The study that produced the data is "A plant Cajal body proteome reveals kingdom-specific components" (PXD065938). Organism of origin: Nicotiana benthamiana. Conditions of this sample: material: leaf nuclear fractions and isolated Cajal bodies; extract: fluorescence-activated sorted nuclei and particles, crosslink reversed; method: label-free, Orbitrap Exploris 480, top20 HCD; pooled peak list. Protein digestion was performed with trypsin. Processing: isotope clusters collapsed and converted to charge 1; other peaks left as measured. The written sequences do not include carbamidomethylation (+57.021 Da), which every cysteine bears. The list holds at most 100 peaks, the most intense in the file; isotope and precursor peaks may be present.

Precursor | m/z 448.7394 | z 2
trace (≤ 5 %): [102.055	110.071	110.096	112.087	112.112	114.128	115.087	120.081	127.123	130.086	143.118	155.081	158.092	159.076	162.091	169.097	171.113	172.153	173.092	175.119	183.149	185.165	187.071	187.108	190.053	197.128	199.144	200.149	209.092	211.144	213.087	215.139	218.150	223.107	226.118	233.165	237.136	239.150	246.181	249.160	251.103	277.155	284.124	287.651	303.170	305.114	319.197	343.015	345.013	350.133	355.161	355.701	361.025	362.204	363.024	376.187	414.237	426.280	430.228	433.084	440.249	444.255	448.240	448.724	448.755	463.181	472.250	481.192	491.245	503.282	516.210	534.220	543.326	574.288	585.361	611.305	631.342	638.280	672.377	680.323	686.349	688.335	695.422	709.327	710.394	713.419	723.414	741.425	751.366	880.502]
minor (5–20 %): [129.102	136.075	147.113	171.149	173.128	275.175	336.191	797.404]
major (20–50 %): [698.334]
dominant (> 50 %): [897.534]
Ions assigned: 147.113 y1, 218.150 y2, 319.197 y3, 611.305 y5, 698.334 y6, 797.404 y7, 199.144 b2, 129.102 y1-H2O, 130.086 y1-NH3, 430.228 y4-H2O, 680.323 y6-H2O, 171.149 a2, 481.192 int SYET, 102.055 imm E, 136.075 imm Y, 172.153 a2 M+1, 200.149 b2 M+1
Call: VVSYETAK (near certain, 99%)
Chemical formula: C40H65N9O14; Calculated mass: 895.4651 Da; Error: -0.9 ppm; Explained intensity: 27%; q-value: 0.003; Measured neutral mass: 895.464 Da